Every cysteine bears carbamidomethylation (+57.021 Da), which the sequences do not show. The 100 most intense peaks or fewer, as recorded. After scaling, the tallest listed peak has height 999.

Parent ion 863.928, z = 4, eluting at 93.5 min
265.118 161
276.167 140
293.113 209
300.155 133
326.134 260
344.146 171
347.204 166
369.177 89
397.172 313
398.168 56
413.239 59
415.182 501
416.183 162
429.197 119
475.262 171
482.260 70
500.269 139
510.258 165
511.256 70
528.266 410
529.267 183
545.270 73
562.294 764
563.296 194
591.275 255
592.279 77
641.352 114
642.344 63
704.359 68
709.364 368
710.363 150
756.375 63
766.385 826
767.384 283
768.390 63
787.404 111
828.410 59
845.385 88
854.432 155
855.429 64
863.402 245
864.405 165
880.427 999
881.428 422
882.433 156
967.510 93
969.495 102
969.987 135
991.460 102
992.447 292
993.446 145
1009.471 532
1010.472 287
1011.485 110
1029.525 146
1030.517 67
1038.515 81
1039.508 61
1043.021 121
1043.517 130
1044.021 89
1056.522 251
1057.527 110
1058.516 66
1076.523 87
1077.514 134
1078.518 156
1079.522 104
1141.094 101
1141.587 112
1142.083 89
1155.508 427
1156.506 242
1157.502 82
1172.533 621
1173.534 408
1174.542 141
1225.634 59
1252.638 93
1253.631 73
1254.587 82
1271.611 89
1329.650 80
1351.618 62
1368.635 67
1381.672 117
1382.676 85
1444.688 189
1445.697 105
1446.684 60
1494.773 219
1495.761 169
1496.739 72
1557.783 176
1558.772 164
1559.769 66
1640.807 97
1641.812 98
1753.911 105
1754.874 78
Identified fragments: 276.167 (y2 +TR), 347.204 (y3 +A), 475.262 (y4 +Q), 562.294 (y5 +S), 709.364 (y6 +F), 766.385 (y7 +G), 880.427 (y8 +N), 1009.471 (y9 +E), 1172.533 (y10 +Y), 1271.611 (y11 +V), 344.146 (b3 +EVD), 415.182 (b4 +A), 528.266 (b5 +I), 641.352 (b6 +I), 756.375 (b7 +D), 1056.522 (b10 +GKD), 1252.638 (b12 +PV), 1494.773 (b14 +EI), 969.495 (b18++), 1043.021 (b19++ +F), 545.270 (y5-NH3), 991.460 (y9-H2O), 992.447 (y9-NH3), 1155.508 (y10-NH3), 1351.618 (y12-NH3), 326.134 (b3-H2O), 397.172 (b4-H2O), 510.258 (b5-H2O), 1038.515 (b10-H2O), 500.269 (a5), 265.118 (internal YE-CO), 293.113 (internal YE), 300.155 (internal DAI), 413.239 (internal DAII), 416.183 (b4 isotope), 529.267 (b5 isotope), 563.296 (y5 isotope), 710.363 (y6 isotope), 767.384 (y7 isotope), 768.390 (y7 2nd isotope), 881.428 (y8 isotope), 882.433 (y8 2nd isotope), 993.446 (y9-NH3 isotope), 1010.472 (y9 isotope), 1043.517 (b19++ isotope), 1044.021 (b19++ 2nd isotope), 1057.527 (b10 isotope), 1156.506 (y10-NH3 isotope), 1157.502 (y10-NH3 2nd isotope), 1173.534 (y10 isotope), 1174.542 (y10 2nd isotope), 1253.631 (b12 isotope)
Sequence: EVDAIIDGKDPVEIKEADFPVYENGFSQATR
Confidence: 0.99
Also possible: nothing close
Chemical formula: C153H234N38O53; Bonds covered: 20 of 30; Organism: Streptococcus mutans; Neutral mass: 3451.683 Da

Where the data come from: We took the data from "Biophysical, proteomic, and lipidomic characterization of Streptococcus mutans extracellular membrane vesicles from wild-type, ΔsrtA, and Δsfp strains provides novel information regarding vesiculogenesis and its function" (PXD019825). Species: Streptococcus mutans serotype C. Cleaved with trypsin. The experiment used Q Exactive HF as its mass spectrometer.